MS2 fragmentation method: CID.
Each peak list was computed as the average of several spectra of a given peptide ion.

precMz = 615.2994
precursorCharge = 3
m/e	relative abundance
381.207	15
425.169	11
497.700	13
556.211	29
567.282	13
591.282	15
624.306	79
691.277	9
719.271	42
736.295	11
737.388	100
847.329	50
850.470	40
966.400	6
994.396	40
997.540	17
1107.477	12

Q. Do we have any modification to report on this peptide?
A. No modification to report.

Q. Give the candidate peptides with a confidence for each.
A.
1) TAHDMYQFLLGWYAK	confident, 99%

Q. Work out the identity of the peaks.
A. y6 737.388; y5 624.306; b7 847.329; b6 719.271; y7 850.470; b8 994.396; b5 556.211; y8 997.540; y3 381.207; y4 567.282; b8++ 497.700; b9 1107.477; b4 425.169; a6 691.277; a8 966.400

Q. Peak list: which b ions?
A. b4, b5, b6, b7, b8 and b9.

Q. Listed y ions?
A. y3, y4, y5, y6, y7 and y8.

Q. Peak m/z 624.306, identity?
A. Ion: y5. m/z: 624.306. Corresponds to the last 5 residues (GWYAK), charge 1+.

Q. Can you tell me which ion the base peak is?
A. What appears at m/z 737.388 is y6, namely the last 6 residues (LGWYAK), charge 1+.